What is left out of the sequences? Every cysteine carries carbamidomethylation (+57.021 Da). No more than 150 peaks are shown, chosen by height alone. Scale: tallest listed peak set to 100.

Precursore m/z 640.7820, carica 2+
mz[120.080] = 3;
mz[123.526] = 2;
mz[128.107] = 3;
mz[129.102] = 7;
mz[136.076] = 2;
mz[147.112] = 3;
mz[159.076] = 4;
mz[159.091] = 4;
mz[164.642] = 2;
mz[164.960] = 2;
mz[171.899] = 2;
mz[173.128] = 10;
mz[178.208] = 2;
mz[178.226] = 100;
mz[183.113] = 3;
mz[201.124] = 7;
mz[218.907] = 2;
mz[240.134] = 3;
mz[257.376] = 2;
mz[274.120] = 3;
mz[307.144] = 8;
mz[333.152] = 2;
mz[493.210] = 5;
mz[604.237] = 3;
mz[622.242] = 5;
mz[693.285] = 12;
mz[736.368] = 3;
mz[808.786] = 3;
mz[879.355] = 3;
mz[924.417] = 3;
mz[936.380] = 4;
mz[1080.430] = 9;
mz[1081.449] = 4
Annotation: 147.11 = y1; 307.14 = y2; 493.21 = y4; 622.24 = y5; 693.29 = y6; 879.36 = y7; 936.38 = y8; 1080.43 = y10; 201.12 = b2; 129.10 = y1-H2O; 604.24 = y5-H2O; 183.11 = b2-H2O; 240.13 = b3-H2O; 173.13 = a2; 159.09 = imm(W)
Rank 1: VTGSGWAEGECK - high, 99%
Calculated monoisotopic mass: 1279.5503 Da
Species: Arabidopsis thaliana
Observed mass: 1279.549 Da
Order not fixed by the main ion series: V1-T2, G3-S4, G9-E10

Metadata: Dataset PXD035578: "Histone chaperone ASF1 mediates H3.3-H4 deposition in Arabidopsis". Origin (species): Arabidopsis thaliana. The peptides come from proteins digested with trypsin. Fragmentation | HCD.